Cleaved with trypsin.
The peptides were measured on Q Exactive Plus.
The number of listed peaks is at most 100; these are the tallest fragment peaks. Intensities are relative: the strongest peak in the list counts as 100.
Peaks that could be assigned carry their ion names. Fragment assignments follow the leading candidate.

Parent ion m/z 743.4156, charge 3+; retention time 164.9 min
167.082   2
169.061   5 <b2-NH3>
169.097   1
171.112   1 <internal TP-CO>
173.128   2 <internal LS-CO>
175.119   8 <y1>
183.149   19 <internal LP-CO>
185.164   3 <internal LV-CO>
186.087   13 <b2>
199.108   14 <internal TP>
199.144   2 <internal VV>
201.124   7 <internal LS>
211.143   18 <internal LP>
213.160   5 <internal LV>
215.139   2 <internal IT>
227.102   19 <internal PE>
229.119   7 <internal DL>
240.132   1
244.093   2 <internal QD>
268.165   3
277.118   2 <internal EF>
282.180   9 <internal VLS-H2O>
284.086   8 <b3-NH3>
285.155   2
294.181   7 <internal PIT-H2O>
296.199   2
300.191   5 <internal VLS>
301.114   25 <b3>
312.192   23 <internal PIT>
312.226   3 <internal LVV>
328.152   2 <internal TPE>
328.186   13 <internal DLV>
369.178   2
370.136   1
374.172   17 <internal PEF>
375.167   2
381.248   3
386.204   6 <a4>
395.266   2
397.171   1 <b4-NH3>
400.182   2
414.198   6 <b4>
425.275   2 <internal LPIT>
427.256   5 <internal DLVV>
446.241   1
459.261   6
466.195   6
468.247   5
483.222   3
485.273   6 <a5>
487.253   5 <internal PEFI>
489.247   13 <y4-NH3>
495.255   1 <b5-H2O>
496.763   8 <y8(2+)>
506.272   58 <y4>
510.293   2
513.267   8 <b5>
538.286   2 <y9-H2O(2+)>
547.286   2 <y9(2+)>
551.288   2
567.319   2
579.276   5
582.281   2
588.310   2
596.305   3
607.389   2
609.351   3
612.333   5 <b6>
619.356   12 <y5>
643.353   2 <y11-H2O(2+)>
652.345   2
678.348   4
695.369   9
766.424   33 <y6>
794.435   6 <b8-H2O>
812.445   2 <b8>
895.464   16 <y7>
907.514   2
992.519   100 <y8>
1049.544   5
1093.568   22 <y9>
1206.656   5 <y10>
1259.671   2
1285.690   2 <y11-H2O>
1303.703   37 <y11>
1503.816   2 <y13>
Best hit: GQDLVVLSLPITPEFIPSFR [confident, 99%]
Monoisotopic mass: 2227.2253 Da
Error: -0.1 ppm
Matched intensity: 87%
Bond coverage: 16 of 19
Precursor neutral mass: 2227.225 Da
Peptide ends: one end was not made by the enzyme
Residues whose order the peaks leave open: G1-Q2, P17-F19